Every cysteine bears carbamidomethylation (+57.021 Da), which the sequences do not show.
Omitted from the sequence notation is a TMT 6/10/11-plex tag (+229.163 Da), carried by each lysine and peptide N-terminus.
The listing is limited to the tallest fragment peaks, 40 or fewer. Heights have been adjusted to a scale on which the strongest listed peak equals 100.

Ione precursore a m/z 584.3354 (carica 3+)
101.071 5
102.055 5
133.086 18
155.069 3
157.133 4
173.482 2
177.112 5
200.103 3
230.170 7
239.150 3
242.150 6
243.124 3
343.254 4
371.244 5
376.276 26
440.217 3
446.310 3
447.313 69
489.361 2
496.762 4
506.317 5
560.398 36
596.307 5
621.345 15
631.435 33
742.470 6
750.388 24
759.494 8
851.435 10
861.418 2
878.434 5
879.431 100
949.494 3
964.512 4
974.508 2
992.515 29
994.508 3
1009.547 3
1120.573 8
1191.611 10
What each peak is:
- 101.071: immonium Q
- 102.055: immonium E
- 200.103: int QA
- 230.170: whole tag
- 242.150: int LQ
- 343.254: b1
- 376.276: y1
- 447.313: y2
- 506.317: b2
- 560.398: y3
- 621.345: b3
- 631.435: y4
- 742.470: y5-17
- 750.388: b4
- 759.494: y5
- 851.435: a5
- 861.418: b5-18
- 879.431: b5
- 974.508: b6-18
- 992.515: b6
- 1120.573: b7
- 1191.611: b8
Proposed peptide: LYDEELQAIAK - 90%
Intensity explained: 85%; Measured neutral mass: 1749.984 Da

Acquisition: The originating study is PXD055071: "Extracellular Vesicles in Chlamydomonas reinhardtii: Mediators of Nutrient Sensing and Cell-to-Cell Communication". organism=Chlamydomonas reinhardtii. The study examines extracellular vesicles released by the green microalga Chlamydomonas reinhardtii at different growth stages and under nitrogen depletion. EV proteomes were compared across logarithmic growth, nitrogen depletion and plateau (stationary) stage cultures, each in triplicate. The digest was prepared with trypsin. Acquired on Orbitrap Fusion with HCD.